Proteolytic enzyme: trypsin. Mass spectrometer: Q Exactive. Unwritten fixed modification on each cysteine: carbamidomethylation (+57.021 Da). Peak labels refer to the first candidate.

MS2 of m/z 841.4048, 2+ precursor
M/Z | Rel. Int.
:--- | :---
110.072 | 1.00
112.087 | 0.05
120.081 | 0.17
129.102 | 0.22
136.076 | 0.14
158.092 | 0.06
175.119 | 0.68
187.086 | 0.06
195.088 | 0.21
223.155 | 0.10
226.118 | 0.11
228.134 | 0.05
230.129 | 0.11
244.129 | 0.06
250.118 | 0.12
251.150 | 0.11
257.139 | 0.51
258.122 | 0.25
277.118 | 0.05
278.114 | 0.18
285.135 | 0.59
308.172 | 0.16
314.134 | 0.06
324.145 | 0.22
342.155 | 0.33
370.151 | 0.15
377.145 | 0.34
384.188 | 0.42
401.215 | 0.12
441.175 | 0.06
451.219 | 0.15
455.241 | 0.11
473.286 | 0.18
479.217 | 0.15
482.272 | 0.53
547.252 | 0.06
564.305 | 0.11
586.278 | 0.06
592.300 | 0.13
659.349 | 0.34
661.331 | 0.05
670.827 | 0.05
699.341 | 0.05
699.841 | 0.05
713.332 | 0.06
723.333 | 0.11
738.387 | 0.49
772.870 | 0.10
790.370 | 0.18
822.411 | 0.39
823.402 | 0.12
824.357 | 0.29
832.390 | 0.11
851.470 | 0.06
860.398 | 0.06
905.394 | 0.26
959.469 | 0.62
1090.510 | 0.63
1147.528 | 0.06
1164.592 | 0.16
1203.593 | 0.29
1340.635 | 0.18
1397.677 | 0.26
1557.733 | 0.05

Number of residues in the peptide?
Its length is 14 residues.

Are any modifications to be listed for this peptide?
No modifications to list.

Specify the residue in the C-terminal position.
R (arginine).

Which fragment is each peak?
175.119	y1 +R
473.286	y4 +ANI
659.349	y6 +GE
822.411	y7 +Y
959.469	y8 +H
1090.510	y9 +M
1203.593	y10 +L
670.827	y11^2+ +H
1397.677	y12 +G
699.341	y12^2+
772.870	y13^2+ +F
285.135	b2 +HF
342.155	b3 +G
479.217	b4 +H
592.300	b5 +L
723.333	b6 +M
860.398	b7 +H
158.092	y1-NH3
324.145	b3-H2O
257.139	a2
451.219	a4
564.305	a5
195.088	int. GH
223.155	int. HL-CO
228.134	int. NI
251.150	int. HL
308.172	int. GHL
455.241	int. FGHL
110.072	imm(H)
112.087	imm(R-NH3)
120.081	imm(F)
136.076	imm(Y)
699.841	y12^2+ iso1

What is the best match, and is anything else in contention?
HFGHLMHYGEANIR (prob. 99%)